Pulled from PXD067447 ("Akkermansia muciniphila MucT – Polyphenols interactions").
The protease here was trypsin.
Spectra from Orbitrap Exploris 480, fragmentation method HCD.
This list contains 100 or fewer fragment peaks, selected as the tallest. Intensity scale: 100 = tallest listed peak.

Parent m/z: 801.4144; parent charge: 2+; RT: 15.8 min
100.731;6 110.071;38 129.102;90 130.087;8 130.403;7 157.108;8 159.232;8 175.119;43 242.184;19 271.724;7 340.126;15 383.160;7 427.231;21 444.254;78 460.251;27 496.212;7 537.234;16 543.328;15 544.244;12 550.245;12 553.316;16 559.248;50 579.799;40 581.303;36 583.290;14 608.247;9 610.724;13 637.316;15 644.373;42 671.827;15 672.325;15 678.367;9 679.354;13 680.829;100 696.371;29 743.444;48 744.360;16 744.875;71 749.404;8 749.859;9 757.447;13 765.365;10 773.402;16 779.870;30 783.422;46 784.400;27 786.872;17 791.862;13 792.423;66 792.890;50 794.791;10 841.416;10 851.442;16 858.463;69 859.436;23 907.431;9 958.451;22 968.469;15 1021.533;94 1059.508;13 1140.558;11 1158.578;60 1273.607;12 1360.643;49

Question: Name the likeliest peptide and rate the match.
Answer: IKSDHYDVTVPTAR
P(correct): 90%

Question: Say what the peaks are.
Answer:
175.119 → y1+
444.254 → y4+
543.328 → y5+
644.373 → y6+
743.444 → y7+
858.463 → y8+
1021.533 → y9+
1273.607 → y11+
637.316 → y11++
1360.643 → y12+
680.829 → y12++
744.875 → y13++
242.184 → b2+
581.303 → b5+
744.360 → b6+
958.451 → b8+
1059.508 → b9+
1158.578 → b10+
579.799 → b10++
157.108 → y1-H2O+
427.231 → y4-NH3+
671.827 → y12-H2O++
672.325 → y12-NH3++
1140.558 → b10-H2O+
792.423 → parent-H2O++
792.890 → parent-NH3++
340.126 → int SDH
110.071 → H immonium

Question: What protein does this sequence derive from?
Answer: LamG domain-containing protein (Amuc_1989, B2UNT4), residues 379 to 392.

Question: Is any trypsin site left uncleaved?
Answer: 1, on the C-terminal side of K2.